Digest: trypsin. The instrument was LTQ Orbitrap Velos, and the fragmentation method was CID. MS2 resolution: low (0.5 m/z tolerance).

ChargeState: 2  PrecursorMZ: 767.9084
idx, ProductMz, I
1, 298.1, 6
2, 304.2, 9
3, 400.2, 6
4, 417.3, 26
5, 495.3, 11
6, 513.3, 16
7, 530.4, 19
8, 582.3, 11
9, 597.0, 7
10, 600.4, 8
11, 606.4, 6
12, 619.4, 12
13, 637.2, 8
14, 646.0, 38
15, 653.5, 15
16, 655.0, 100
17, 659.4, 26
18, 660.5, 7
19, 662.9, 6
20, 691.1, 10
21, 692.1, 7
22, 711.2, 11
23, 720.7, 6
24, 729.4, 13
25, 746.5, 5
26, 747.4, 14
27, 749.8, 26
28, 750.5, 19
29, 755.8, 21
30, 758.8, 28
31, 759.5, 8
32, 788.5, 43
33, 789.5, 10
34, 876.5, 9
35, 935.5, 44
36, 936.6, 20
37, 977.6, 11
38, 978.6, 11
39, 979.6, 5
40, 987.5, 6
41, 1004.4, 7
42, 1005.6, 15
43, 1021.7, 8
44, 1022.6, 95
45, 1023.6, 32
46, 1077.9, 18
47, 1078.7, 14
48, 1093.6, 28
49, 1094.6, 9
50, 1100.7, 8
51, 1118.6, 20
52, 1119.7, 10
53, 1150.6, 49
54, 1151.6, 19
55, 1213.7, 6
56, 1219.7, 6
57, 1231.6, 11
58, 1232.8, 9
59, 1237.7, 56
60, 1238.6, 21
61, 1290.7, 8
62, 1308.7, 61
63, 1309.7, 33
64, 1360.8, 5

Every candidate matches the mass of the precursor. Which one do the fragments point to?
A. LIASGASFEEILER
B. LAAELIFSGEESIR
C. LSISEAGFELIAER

Pick A, LIASGASFEEILER. Looking at matched b and y ions, we get 23 for A, 4 for B and 6 for C.

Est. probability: 0.99
Ions assigned:
* 304.2 = y2
* 417.3 = y3
* 530.4 = y4
* 659.4 = y5
* 788.5 = y6
* 935.5 = y7
* 1022.6 = y8
* 1093.6 = y9
* 1150.6 = y10
* 1237.7 = y11
* 619.4 = y11++
* 1308.7 = y12
* 655.0 = y12++
* 298.1 = b3
* 513.3 = b6
* 600.4 = b7
* 747.4 = b8
* 876.5 = b9
* 1005.6 = b10
* 1118.6 = b11
* 1231.6 = b12
* 1360.8 = b13
* 400.2 = y3-NH3
* 1004.4 = y8-H2O
* 1219.7 = y11-H2O
* 1290.7 = y12-H2O
* 646.0 = y12-H2O++
* 495.3 = b6-H2O
* 582.3 = b7-H2O
* 729.4 = b8-H2O
* 987.5 = b10-H2O
* 1100.7 = b11-H2O
* 1213.7 = b12-H2O
* 977.6 = a10
* 758.8 = prec-H2O++
* 660.5 = y5 isotope
* 789.5 = y6 isotope
* 936.6 = y7 isotope
* 1023.6 = y8 isotope
* 1094.6 = y9 isotope
* 1119.7 = b11 isotope
* 1151.6 = y10 isotope
* 1232.8 = b12 isotope
* 1238.6 = y11 isotope
* 1309.7 = y12 isotope